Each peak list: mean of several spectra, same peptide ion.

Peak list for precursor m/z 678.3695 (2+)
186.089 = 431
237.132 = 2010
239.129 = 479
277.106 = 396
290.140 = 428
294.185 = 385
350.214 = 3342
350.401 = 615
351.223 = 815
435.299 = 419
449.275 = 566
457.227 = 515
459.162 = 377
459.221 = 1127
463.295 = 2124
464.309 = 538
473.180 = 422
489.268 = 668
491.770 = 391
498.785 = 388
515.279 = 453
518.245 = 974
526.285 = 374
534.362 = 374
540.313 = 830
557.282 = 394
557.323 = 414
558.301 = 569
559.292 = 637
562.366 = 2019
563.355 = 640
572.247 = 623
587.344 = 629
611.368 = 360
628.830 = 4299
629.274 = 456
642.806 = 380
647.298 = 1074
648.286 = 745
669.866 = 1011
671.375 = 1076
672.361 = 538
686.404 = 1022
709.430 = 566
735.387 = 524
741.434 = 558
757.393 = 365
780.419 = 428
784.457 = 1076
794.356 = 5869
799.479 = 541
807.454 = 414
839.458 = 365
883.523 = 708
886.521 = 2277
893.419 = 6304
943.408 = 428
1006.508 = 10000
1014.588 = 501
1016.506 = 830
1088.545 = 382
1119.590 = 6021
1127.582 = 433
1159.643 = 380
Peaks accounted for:
237.132 b2
290.140 y2
350.214 b3
351.223 b3 13C
435.299 a4
463.295 b4
473.180 internal EVED
489.268 internal LVFE
518.245 y4
534.362 a5
562.366 b5
628.830 y10^2
629.274 y5-18
647.298 y5
709.430 b6
794.356 y6
893.419 y7
1006.508 y8
1119.590 y9
Match: VHILVFEVEDR
Match confidence: almost certain
Modified residues: none
Bond coverage: 8 of 10
Residues whose order the peaks leave open: V8-E9, D10-R11

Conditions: Species sampled: Zea mays. The fragmentation method was CID.